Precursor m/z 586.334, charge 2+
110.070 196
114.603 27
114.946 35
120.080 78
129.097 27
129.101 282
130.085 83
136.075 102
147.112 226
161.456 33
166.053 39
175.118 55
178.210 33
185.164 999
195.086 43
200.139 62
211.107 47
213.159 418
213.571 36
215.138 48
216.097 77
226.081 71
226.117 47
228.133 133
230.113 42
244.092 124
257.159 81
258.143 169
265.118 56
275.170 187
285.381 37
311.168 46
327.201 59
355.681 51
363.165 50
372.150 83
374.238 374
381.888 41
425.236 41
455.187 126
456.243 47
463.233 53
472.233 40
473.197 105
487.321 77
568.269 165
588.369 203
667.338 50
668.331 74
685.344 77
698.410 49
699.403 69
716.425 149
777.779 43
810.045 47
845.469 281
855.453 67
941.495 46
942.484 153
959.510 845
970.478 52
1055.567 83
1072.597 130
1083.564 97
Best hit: VLNEQTIVQK, 0.99
Modified residues: none
Theoretical neutral mass: 1170.6608 Da
Intensity explained: 76%
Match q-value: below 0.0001
Source protein: DNA 3'-5' helicase (Fjoh_0699, A5FM41)
Protein positions: 976-985
Residues the ladder does not order: none
Identified fragments: 129.101 [y1-H2O], 130.085 [y1-NH3], 147.112 [y1], 185.164 [a2], 200.139 [LN-CO internal], 213.159 [b2], 215.138 [TI internal], 216.097 [NE-CO internal], 226.081 [NE-H2O internal], 228.133 [LN internal], 230.113 [QT internal], 244.092 [NE internal], 257.159 [y2-H2O], 258.143 [y2-NH3], 275.170 [y2], 327.201 [b3], 372.150 [NEQ internal], 374.238 [y3], 456.243 [b4], 473.197 [NEQT internal], 487.321 [y4], 588.369 [y5], 667.338 [b6-H2O], 685.344 [b6], 698.410 [y6-H2O], 699.403 [y6-NH3], 716.425 [y6], 845.469 [y7], 941.495 [y8-H2O], 942.484 [y8-NH3], 959.510 [y8], 1055.567 [y9-NH3], 1072.597 [y9]

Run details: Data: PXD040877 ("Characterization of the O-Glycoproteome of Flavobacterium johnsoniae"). The sample was sourced from Flavobacterium johnsoniae UW101. Digestion was done with trypsin. Spectra from Orbitrap Fusion Lumos.